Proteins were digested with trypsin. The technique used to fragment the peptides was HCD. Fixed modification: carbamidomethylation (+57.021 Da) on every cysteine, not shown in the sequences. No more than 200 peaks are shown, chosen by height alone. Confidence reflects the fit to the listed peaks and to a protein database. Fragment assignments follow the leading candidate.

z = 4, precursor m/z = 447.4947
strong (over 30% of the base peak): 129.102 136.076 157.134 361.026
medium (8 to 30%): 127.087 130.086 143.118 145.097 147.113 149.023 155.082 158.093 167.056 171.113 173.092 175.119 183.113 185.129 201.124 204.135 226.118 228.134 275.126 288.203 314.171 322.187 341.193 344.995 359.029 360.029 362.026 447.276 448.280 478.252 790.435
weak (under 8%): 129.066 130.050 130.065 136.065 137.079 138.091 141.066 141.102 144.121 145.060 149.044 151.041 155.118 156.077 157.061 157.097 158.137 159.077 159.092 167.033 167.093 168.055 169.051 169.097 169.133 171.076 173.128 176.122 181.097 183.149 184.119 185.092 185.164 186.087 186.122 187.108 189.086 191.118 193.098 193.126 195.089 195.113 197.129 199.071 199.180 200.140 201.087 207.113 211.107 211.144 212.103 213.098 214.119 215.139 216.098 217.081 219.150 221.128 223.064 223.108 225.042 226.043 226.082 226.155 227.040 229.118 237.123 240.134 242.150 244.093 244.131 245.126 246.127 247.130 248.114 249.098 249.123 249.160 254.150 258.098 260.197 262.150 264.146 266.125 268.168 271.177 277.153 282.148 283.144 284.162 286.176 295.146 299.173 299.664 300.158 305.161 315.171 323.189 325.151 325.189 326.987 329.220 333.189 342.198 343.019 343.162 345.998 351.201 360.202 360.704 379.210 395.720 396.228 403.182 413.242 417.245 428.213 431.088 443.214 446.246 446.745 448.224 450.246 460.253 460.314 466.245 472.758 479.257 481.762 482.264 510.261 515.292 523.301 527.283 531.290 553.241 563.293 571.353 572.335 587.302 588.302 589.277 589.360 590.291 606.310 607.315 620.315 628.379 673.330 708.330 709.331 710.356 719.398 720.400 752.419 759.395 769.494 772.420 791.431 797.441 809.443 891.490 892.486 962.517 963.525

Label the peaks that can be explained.
147.113 y1, 204.135 y2, 341.193 y3, 478.252 y4, 606.310 y5, 719.398 y6, 360.202 y6++, 790.435 y7, 395.720 y7++, 264.146 y7+++, 962.517 y9, 481.762 y9++, 185.129 b2, 314.171 b3, 413.242 b4, 527.283 b5, 129.102 y1-H2O, 130.086 y1-NH3, 187.108 y2-NH3, 295.146 y5-NH3++, 472.758 y9-H2O++, 510.261 b5-NH3, 157.134 a2, 286.176 a3, 186.087 int AGG, 226.118 int ATA-H2O, 228.134 int GGI, 242.150 int GIA, 244.131 int ATA, 299.173 int AGGI, 300.158 int AEV, 325.151 int EVN-H2O, 343.162 int EVN, 379.210 int IQH, 403.182 int QHH, 450.246 int AIQH, 158.137 a2 isotope, 315.171 b3 isotope, 342.198 y3 isotope, 360.704 y6++ isotope, 479.257 y4 isotope, 482.264 y9++ isotope, 607.315 y5 isotope, 720.400 y6 isotope, 963.525 y9 isotope

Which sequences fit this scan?
LAEVNAGGIATAIQHHGK - high

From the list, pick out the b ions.
b2, b3, b4 and b5.

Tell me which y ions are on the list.
y1, y2, y3, y4, y5, y6, y7 and y9.

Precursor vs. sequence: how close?
Theoretical m/z = 447.4944, thus error = +0.6 ppm.

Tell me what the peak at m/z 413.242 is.
The ion b4 gives the peak at m/z 413.242; it corresponds to the first 4 residues (LAEV), charge 1+.